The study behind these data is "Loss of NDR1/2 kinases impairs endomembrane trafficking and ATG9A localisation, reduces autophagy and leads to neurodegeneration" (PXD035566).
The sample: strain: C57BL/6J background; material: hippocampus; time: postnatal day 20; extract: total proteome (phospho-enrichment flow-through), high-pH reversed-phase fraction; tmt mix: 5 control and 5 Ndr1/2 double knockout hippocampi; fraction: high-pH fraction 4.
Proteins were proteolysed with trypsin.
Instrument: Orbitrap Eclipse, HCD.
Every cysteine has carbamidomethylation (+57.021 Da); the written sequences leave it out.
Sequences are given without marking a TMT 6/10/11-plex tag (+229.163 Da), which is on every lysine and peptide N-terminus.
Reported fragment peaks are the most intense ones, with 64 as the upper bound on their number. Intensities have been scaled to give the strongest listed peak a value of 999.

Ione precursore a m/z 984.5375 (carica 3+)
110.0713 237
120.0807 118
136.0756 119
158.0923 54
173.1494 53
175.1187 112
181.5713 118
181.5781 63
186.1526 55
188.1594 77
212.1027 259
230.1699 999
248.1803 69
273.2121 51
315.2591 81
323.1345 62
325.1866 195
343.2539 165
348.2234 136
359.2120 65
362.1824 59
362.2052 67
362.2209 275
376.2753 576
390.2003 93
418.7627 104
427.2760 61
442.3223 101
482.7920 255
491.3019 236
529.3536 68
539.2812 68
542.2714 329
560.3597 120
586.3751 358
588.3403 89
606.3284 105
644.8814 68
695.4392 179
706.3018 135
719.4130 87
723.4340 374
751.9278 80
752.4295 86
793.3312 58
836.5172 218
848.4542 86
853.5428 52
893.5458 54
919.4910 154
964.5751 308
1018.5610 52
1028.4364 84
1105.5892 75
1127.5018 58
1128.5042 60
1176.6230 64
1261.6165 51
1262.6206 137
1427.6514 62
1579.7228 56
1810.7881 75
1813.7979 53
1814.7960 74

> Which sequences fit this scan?
IVSGHLQPNLVDLCASVAELDDK
ID confidence: 99%

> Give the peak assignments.
376.2753	y_1
491.3019	y_2
606.3284	y_3
719.4130	y_4
848.4542	y_5
919.4910	y_6
1018.5610	y_7
1105.5892	y_8
1176.6230	y_9
343.2539	b_1
442.3223	b_2
529.3536	b_3
586.3751	b_4
723.4340	b_5
362.2209	b_5++
836.5172	b_6
418.7627	b_6++
964.5751	b_7
482.7920	b_7++
588.3403	b_9++
644.8814	b_10++
751.9278	b_12++
315.2591	a_1
695.4392	a_5
212.1027	internal-PN
325.1866	internal-PNL
539.2812	internal-PNLVD
110.0713	H immonium
230.1699	cleaved tag
752.4295	b_12++ iso1
Likely co-fragmented peptide: CSNDSFSVIADYFGR, 2+, precursor 983.96. Ions: y_1 175.1187, y_4 542.2714, b_4 706.3018, b_5 793.3312, y_11 1261.6165